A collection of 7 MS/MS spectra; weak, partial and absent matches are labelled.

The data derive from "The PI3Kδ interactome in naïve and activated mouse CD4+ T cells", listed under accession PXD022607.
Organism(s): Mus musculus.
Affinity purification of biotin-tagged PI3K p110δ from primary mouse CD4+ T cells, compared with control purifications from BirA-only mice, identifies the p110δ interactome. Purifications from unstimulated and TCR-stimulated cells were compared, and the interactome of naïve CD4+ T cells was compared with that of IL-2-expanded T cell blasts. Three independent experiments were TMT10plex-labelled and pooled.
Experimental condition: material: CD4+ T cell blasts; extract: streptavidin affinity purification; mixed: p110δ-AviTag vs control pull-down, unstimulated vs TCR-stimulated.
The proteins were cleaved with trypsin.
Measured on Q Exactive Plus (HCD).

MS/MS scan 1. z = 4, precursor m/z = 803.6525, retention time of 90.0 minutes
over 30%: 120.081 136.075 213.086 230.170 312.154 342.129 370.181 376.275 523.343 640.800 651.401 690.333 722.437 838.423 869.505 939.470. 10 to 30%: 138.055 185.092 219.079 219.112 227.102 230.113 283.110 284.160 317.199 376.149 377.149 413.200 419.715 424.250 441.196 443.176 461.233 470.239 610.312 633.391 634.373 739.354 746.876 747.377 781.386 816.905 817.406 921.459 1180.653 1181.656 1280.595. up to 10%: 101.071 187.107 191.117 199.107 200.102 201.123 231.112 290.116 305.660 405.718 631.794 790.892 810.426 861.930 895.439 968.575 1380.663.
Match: [TMT6plex]-H[Carbamidomethyl]GEEVTPEDVLSAAM[Oxidation]YPDVFAQFK[TMT6plex] (0.70)
Precursor neutral mass: 3210.581 Da
Annotated peaks: 101.07 -> imm(Q); 120.08 -> imm(F); 136.08 -> imm(Y); 185.09 -> int. PD-CO; 191.12 -> int. FA-CO; 199.11 -> int. TP; 200.10 -> int. AQ; 201.12 -> int. VT; 213.09 -> int. PD; 219.08 -> int. AM[Oxidation]; 219.11 -> int. FA; 227.10 -> int. PE; 230.11 -> int. SAA; 230.17 -> whole tag; 290.12 -> int. AAM[Oxidation]; 305.66 -> b3++; 312.15 -> int. PDV; 342.13 -> int. PED; 370.18 -> b4++; 376.15 -> int. YPD; 376.28 -> y1+; 377.15 -> int. SAAM[Oxidation]; 419.72 -> b5++; 424.25 -> b1+; 441.20 -> int. PEDV; 443.18 -> int. TPED; 461.23 -> b6-H2O++; 470.24 -> b6++; 523.34 -> y2+; 610.31 -> b3+; 631.79 -> b9-H2O++; 633.39 -> y3-H2O+; 634.37 -> y3-NH3+; 640.80 -> b9++; 651.40 -> y3+; 690.33 -> b10++; 722.44 -> y4+; 739.35 -> b4+; 746.88 -> b11++; 747.38 -> b11++ isotope; 810.43 -> a5+; 838.42 -> b5+; 869.51 -> y5+; 921.46 -> b6-H2O+; 939.47 -> b6+; 968.58 -> y6+; 1180.65 -> y8+; 1181.66 -> y8+ isotope; 1280.60 -> b9+

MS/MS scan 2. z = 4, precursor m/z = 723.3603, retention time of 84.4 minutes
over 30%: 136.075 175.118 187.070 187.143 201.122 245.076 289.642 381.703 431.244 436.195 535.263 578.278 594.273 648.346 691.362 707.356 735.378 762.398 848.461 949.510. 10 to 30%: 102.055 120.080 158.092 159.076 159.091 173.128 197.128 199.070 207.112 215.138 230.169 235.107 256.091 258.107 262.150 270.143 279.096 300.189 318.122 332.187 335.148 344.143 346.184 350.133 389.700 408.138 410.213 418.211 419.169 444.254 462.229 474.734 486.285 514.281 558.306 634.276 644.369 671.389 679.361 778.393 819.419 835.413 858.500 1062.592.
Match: [TMT6plex]-GSGM[Dioxidation]IAGESSLAYDEVITISLVTC[Carbamidomethyl]R (0.90)
Share of listed intensity explained: 48%; Cleavages seen: 14 of 24; Precursor neutral mass: 2889.412 Da
Annotated peaks: 102.06 -> imm(E); 136.08 -> imm(Y); 158.09 -> y1-NH3+; 175.12 -> y1+; 230.17 -> whole tag; 258.11 -> int. AGE; 300.19 -> int. SLV; 318.12 -> y2-NH3+; 335.15 -> y2+; 344.14 -> int. DEV; 350.13 -> int. AYD; 408.14 -> int. YDE; 419.17 -> y3-NH3+; 431.24 -> b3+; 436.20 -> y3+; 535.26 -> y4+; 594.27 -> b4+; 648.35 -> y5+; 679.36 -> a5+; 707.36 -> b5+; 735.38 -> y6+; 778.39 -> b6+; 835.41 -> b7+; 848.46 -> y7+; 949.51 -> y8+; 1062.59 -> y9+

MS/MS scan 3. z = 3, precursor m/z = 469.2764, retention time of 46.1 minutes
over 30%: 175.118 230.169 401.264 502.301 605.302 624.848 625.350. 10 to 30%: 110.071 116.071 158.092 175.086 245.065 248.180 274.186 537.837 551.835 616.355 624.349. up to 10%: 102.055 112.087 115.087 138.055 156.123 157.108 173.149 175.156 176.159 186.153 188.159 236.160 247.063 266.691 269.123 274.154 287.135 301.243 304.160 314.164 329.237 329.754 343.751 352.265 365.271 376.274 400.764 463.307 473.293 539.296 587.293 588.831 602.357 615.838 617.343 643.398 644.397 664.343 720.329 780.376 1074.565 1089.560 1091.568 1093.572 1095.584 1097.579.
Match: [TMT6plex]-VK[TMT6plex]DW[Oxidation]VER (0.90)
Share of listed intensity explained: 54%; Cleavages seen: 6 of 6; Precursor neutral mass: 1404.807 Da
Annotated peaks: 102.06 -> imm(E); 112.09 -> imm(R-NH3); 157.11 -> y1-H2O+; 158.09 -> y1-NH3+; 175.12 -> y1+; 230.17 -> whole tag; 287.14 -> y2-NH3+; 301.24 -> a1+; 304.16 -> y2+; 329.24 -> b1+; 343.75 -> b2++; 401.26 -> b3++; 473.29 -> int. K[TMT6plex]D; 502.30 -> b4++; 539.30 -> y6++; 551.84 -> b5++; 587.29 -> y4-H2O+; 605.30 -> y4+; 616.36 -> b6++; 720.33 -> y5+

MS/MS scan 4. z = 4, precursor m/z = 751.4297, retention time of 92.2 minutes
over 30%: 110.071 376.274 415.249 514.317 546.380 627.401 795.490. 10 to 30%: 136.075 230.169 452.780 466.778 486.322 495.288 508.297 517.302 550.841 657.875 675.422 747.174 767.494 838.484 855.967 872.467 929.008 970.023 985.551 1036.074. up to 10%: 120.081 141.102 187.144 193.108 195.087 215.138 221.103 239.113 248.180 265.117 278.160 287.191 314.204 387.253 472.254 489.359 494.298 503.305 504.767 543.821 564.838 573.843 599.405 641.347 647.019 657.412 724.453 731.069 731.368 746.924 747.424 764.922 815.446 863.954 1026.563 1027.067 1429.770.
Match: [TMT6plex]-GQVLPAHTLLNTVDVELIYEGIK[TMT6plex] + a sodium ion in place of a proton (+21.982 Da) (site open) (0.90)
Precursor neutral mass: 3001.690 Da
Annotated peaks: 110.07 -> imm(H); 136.08 -> imm(Y); 187.14 -> int. TL-CO; 215.14 -> int. TL; 221.10 -> int. HT-H2O; 230.17 -> whole tag; 239.11 -> int. HT; 287.19 -> b1+; 376.27 -> y1+; 387.25 -> a2+; 415.25 -> b2+; 466.78 -> b7++; 486.32 -> a3+; 489.36 -> y2+; 508.30 -> b8-H2O++; 514.32 -> b3+; 517.30 -> b8++; 546.38 -> y3+; 564.84 -> b9-H2O++; 573.84 -> b9++; 599.41 -> a4+; 627.40 -> b4+; 657.41 -> y4-H2O+; 675.42 -> y4+; 724.45 -> b5+; 746.92 -> p-H2O++++; 747.17 -> p-NH3++++; 747.42 -> p-NH3++++ isotope; 764.92 -> y11++; 767.49 -> a6+; 795.49 -> b6+; 815.45 -> y12++; 838.48 -> y5+; 855.97 -> b14++; 863.95 -> y13-NH3++; 872.47 -> y13++; 929.01 -> y14++; 970.02 -> b16++; 985.55 -> y15++; 1026.56 -> b17++; 1027.07 -> y16-H2O++; 1036.07 -> y16++; 1429.77 -> y10+

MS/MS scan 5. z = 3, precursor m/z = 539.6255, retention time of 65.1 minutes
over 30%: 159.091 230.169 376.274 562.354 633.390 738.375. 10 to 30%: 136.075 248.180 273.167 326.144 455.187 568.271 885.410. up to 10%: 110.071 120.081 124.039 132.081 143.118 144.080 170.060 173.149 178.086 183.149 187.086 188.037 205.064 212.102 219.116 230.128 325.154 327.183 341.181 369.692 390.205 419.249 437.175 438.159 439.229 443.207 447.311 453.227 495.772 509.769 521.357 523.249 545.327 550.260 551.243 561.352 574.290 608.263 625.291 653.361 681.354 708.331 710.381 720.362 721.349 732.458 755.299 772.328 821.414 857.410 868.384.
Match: LPGGNEIGM[Oxidation]VAWK[TMT6plex] (0.98)
Share of listed intensity explained: 72%; Cleavages seen: 8 of 12; Precursor neutral mass: 1615.855 Da
Annotated peaks: 159.09 -> imm(W); 183.15 -> a2+; 205.06 -> int. GM[Oxidation]; 212.10 -> int. PGG; 230.17 -> whole tag; 273.17 -> y2-NH3++; 326.14 -> int. PGGN; 376.27 -> y1+; 439.23 -> b5+; 455.19 -> int. PGGNE; 545.33 -> y2-NH3+; 550.26 -> b6-H2O+; 551.24 -> b6-NH3+; 562.35 -> y2+; 568.27 -> b6+; 633.39 -> y3+; 653.36 -> a7+; 681.35 -> b7+; 710.38 -> a8+; 720.36 -> b8-H2O+; 721.35 -> b8-NH3+; 732.46 -> y4+; 738.38 -> b8+; 821.41 -> b9-CH4SO+; 857.41 -> a9+; 868.38 -> b9-NH3+; 885.41 -> b9+

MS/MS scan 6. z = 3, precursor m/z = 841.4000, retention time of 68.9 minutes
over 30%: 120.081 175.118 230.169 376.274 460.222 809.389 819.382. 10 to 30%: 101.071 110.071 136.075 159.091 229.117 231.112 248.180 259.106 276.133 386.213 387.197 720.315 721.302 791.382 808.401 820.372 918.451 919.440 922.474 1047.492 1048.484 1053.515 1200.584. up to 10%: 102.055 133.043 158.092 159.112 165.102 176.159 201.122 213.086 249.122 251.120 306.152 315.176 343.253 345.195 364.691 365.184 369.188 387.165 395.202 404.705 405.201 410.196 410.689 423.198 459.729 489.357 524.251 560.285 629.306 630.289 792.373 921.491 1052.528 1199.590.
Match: [TMT6plex]-DNTC[Carbamidomethyl]VVEFQFMLPTSHPN[Deamidated]R (0.50); or [TMT6plex]-DNTC[Carbamidomethyl]VVEFQ[Deamidated]FMLPTSHPNR (0.25); or [TMT6plex]-DNTC[Carbamidomethyl]VVEFQFMLPTSHPNR as its M+1 isotope (0.05)
Precursor neutral mass: 2521.178 Da
Annotated peaks, assuming the first: 101.07 -> imm(Q); 102.06 -> imm(E); 110.07 -> imm(H); 120.08 -> imm(F); 133.04 -> imm(C(cam)); 158.09 -> y1-NH3+; 175.12 -> y1+; 201.12 -> int. VE-CO; 213.09 -> int. PN[Deamidated]; 229.12 -> int. VE; 230.17 -> whole tag; 276.13 -> int. FQ; 345.20 -> b1+; 369.19 -> y3-H2O+; 387.20 -> y3+; 405.20 -> y7++; 423.20 -> int. FQF; 460.22 -> int. TC[Carbamidomethyl]VV; 524.25 -> y4+; 560.29 -> b3+; 720.32 -> b4+; 791.38 -> y7-H2O+; 809.39 -> y7+; 819.38 -> b5+; 918.45 -> b6+; 922.47 -> y8+; 1047.49 -> b7+; 1053.52 -> y9+; 1200.58 -> y10+

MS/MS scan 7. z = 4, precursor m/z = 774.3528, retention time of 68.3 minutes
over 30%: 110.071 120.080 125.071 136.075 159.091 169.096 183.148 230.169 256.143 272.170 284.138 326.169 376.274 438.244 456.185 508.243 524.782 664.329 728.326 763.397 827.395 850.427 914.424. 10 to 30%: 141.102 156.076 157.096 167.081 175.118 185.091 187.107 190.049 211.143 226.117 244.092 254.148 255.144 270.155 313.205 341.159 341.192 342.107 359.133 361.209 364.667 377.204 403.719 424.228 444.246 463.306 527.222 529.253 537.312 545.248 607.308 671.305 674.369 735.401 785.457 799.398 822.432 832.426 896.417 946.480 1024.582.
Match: no reliable match
Precursor neutral mass: 3093.382 Da